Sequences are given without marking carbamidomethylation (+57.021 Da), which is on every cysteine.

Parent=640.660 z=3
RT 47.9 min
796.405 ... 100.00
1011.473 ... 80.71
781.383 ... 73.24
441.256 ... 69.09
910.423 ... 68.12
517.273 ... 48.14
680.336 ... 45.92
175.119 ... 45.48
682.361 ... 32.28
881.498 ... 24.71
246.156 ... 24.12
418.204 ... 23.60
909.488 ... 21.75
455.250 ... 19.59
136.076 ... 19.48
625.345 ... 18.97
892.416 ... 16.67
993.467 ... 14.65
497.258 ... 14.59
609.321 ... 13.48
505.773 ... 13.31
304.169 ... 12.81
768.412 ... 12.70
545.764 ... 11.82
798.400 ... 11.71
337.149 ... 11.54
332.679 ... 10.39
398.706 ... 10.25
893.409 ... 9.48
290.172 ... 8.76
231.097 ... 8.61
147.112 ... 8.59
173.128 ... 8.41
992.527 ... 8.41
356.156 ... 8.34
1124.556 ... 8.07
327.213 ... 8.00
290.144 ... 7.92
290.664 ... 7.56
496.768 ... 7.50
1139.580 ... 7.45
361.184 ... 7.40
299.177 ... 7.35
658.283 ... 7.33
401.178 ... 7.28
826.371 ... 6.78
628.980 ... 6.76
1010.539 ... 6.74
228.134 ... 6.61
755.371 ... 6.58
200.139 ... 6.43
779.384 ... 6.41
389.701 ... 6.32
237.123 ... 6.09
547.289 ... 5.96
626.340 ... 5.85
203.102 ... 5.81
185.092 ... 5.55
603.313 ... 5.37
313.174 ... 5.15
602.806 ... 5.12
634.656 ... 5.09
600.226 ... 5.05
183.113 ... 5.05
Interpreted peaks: 796.405: b8, 1011.473: y8, 781.383: y6, 441.256: b4, 910.423: y7, 517.273: y4, 680.336: y5, 175.119: y1, 682.361: b7, 881.498: a9, 418.204: y3, 909.488: b9, 455.250: b9 2+, 136.076: Imm-Y, 625.345: b6, 892.416: y7-H2O, 993.467: y8-H2O, 497.258: b10-NH3 2+, 505.773: b10 2+, 304.169: b6-H2O 2+, 768.412: a8, 332.679: b7-H2O 2+, 398.706: b8 2+, 231.097: internal TE, 992.527: b10-H2O, 356.156: internal NPSG, 1124.556: y9, 327.213: b3, 290.144: y2, 496.768: b10-H2O 2+, 1139.580: b11, 401.178: y3-NH3, 1010.539: b10, 228.134: internal NL, 200.139: internal NL-CO, 779.384: b8-NH3, 389.701: b8-H2O 2+, 203.102: internal TE-CO, 185.092: internal PS, 313.174: b6 2+, 634.656: parent-H2O 3+
Potential peptides:
1. RVANPSGNLTETYVQDR [firm]
Theoretical neutral mass: 1918.9497 Da
Intensity explained: 82%
From protein: Filamin-A (FLNA, P21333)
Protein's organism: Homo sapiens
Precursor neutral mass: 1918.958 Da

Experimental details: The sample comes from Homo sapiens. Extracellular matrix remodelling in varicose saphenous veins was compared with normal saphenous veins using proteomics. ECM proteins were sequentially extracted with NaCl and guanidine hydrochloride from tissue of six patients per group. Fragmentation by HCD.